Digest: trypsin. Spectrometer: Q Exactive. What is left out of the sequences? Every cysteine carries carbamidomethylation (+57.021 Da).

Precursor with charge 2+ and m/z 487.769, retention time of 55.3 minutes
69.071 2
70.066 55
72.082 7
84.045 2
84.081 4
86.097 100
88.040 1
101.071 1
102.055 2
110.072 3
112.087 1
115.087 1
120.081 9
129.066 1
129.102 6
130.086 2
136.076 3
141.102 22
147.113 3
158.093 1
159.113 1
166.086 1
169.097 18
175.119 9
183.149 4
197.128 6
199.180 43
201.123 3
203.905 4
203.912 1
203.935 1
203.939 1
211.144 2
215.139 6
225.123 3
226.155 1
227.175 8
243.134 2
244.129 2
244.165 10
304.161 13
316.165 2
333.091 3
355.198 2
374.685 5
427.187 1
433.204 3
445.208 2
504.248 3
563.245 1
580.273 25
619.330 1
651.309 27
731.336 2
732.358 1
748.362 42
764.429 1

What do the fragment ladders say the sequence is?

For the precursor at m/z 487.769 in charge state 2+, the neutral mass is 973.523 Da.

The y series is read from the C-terminus and starts from water plus a proton (19.018):
y1 175.119: +156.101 = R
y2 304.161: +129.042 = E
y3 433.204: +129.043 = E
y4 580.273: +147.069 = F
y5 651.309: +71.036 = A
y6 748.362: +97.053 = P
Mass difference, last y ion to MH+: 226.17 = perhaps L/I + L/I

Together the steps give <226.17>PAFEER, with each open stretch written as its mass.

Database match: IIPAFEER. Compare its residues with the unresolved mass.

II accounts for the 226.17 gap (calc. 226.168).
Total: 973.523 Da calculated, 973.523 Da from the precursor.

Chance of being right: 99%
Marked peaks: 86.097 (L/I immonium); 70.066 (P immonium); 199.180 (a2); 748.362 (y6); 651.309 (y5); 580.273 (y4); 141.102 (internal PA-CO); 169.097 (internal PA); 304.161 (y2); 175.119 (y1); 120.081 (F immonium); 227.175 (b2); 374.685 (y6++); 183.149 (internal IP-CO); 433.204 (y3); 84.045 (E-H2O immonium); 731.336 (y6-NH3); 445.208 (internal PAFE); 102.055 (E immonium); 316.165 (internal PAF); 211.144 (internal IP); 158.093 (y1-NH3); 112.087 (R-NH3 immonium); 563.245 (y4-NH3)